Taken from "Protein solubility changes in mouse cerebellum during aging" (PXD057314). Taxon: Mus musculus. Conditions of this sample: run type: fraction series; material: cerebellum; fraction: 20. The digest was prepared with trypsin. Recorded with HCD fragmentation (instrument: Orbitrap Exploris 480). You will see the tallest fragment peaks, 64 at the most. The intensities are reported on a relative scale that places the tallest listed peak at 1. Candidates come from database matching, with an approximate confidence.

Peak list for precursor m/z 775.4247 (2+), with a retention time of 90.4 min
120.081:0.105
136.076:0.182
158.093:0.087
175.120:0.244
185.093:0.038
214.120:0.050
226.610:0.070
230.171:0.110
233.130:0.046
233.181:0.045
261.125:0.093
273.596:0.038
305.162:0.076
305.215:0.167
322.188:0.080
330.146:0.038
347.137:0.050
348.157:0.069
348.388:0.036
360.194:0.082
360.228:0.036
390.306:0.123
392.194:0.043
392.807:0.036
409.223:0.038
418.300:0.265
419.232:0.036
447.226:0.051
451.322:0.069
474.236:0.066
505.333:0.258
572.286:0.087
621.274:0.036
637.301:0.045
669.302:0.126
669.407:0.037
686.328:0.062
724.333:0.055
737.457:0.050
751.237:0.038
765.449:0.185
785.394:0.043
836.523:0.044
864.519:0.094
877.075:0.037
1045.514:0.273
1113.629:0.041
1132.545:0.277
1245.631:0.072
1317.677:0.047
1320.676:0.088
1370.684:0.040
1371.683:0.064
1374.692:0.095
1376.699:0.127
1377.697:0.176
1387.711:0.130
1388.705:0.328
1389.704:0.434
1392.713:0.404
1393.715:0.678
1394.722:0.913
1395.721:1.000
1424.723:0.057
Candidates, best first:
  [TMTpro]-LSPYVNYSFR 99%
Modified residues: a TMTpro tag on the N-terminus
Molecular formula: C67[13C]7H109N15[15N]2O19
Calculated mass: 1548.8261 Da
Precursor mass error: +5.6 ppm
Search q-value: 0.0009
Taxon: Mus musculus
Measured neutral mass: 1548.835 Da
Residues whose order the peaks leave open: P3-Y4
Fragment annotation: [(120.081, "immonium F"), (136.076, "immonium Y"), (158.093, "y1-NH3"), (175.120, "y1"), (305.162, "y2-NH3"), (305.215, "intact tag"), (322.188, "y2"), (330.146, "internal SPY-H2O"), (348.157, "internal SPY"), (360.194, "internal PYV"), (390.306, "a1"), (392.194, "y3-NH3"), (409.223, "y3"), (418.300, "b1"), (447.226, "internal SPYV"), (474.236, "internal PYVN"), (505.333, "b2"), (572.286, "y4"), (637.301, "internal PYVNY"), (669.302, "y5-NH3"), (686.328, "y5"), (724.333, "internal PYVNYS"), (737.457, "a4"), (765.449, "b4"), (785.394, "y6"), (836.523, "a5"), (864.519, "b5"), (1045.514, "y8"), (1132.545, "y9")]